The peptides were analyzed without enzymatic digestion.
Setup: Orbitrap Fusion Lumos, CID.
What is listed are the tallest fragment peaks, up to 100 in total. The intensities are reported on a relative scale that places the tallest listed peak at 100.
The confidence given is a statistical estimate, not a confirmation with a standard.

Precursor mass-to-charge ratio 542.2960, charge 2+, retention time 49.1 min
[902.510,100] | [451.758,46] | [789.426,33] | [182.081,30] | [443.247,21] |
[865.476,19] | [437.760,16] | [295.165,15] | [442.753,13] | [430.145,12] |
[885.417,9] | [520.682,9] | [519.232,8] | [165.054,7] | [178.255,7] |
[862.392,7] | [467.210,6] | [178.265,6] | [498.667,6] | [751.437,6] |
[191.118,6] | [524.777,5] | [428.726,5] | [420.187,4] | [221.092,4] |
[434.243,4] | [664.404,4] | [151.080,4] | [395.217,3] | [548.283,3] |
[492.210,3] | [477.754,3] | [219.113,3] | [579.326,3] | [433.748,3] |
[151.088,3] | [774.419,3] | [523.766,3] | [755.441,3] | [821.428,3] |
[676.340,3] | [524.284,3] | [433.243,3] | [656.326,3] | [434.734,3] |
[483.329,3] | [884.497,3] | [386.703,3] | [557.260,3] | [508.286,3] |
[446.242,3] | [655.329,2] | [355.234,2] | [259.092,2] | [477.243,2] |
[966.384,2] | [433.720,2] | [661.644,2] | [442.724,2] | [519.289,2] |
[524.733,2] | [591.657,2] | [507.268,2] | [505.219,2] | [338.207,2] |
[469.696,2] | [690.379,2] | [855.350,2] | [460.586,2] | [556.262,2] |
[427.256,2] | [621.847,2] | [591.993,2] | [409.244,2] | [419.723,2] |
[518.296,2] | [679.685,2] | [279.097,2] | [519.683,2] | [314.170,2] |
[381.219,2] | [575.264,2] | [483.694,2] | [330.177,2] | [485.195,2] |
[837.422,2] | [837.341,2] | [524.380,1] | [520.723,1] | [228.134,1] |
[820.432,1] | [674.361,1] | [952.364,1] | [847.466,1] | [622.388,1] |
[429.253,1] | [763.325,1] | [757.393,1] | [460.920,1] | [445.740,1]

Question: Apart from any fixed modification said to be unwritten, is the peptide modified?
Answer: The answer is no.

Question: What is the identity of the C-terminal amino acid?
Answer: The residue is tyrosine (Y).

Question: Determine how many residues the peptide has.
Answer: Number of residues: 9.

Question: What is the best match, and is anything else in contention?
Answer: AFNSKQLLY, probability 99%

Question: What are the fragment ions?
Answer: 182.081 y1, 295.165 y2, 664.404 y5, 751.437 y6, 865.476 y7, 433.243 y7^2, 219.113 b2, 420.187 b4, 548.283 b5, 676.340 b6, 789.426 b7, 395.217 b7^2, 902.510 b8, 451.758 b8^2, 518.296 y4-H2O, 847.466 y7-H2O, 386.703 b7-NH3^2, 884.497 b8-H2O, 442.753 b8-H2O^2, 443.247 b8-NH3^2, 191.118 a2, 330.177 int NSK, 355.234 int QLL, 477.243 int FNSK, 483.329 int KQLL

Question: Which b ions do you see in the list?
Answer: b2, b4, b5, b6, b7 and b8.

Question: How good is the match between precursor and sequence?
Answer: Taking 542.2953 as the calculated m/z, the error equals +1.3 ppm.

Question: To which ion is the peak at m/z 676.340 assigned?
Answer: m/z 676.340, ion b6, the first 6 residues (AFNSKQ), charge 1+.

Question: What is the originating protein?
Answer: Protein tyrosine phosphatase type IVA 1 (PTP4A1, Q93096), residues 140 to 148 (other genes whose proteins hold it: 1).